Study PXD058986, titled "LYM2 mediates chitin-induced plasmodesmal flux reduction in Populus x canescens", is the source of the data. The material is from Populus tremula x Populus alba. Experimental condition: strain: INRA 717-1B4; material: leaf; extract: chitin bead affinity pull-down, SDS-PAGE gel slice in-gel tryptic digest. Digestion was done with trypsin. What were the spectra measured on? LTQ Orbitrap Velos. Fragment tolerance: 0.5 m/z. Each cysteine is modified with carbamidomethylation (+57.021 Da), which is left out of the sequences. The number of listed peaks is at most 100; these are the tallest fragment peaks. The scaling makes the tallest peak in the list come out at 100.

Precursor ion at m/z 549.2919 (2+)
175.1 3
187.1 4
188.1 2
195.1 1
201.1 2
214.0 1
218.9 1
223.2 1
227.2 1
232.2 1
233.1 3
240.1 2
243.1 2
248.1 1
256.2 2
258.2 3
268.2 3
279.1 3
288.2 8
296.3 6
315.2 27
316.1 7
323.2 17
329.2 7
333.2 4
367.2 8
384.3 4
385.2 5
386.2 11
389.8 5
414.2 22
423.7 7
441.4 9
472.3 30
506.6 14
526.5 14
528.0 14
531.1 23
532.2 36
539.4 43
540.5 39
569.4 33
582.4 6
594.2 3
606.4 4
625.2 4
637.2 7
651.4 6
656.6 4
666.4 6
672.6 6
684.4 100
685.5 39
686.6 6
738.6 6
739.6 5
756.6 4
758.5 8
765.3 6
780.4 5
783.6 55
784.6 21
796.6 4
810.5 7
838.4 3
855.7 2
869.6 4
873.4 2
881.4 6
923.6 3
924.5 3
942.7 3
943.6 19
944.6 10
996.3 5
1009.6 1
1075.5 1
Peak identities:
- 175.1: y1
- 288.2: y2
- 472.3: y4
- 569.4: y5
- 684.4: y6
- 783.6: y7
- 943.6: y8
- 315.2: b3
- 414.2: b4
- 810.5: b8
- 923.6: b9
- 384.3: y3-NH3
- 666.4: y6-H2O
- 386.2: a4
- 685.5: y6 isotope
- 784.6: y7 isotope
- 924.5: b9 isotope
- 944.6: y8 isotope
Proposed peptide: GPCVS(+27.99)PALIR, highly likely, 90%
Chemical formula: C47H80N14O14S
Precursor mass error: -0.6 ppm
Bond coverage: 7 of 9
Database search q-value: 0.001
Precursor neutral mass: 1096.569 Da
Order taken from the database: G1-P2, A7-L8